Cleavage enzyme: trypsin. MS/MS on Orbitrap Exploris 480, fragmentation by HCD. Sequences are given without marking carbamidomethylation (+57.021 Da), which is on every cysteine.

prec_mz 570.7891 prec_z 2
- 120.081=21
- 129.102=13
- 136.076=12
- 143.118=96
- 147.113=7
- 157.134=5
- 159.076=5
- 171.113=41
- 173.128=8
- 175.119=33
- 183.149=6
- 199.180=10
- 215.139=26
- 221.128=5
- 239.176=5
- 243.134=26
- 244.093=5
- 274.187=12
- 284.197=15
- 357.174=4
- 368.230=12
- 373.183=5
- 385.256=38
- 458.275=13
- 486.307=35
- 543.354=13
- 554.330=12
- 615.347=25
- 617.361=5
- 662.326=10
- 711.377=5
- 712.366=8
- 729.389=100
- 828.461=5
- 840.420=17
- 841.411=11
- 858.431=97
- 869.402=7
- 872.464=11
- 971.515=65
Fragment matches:
y1: 175.119
Imm-F: 120.081
y5: 617.361
y7-CH4SO: 828.461
a2: 221.128
Best candidate: FTQM(ox)TEVLR (0.90)
Molecular formula: C49H81N13O16S | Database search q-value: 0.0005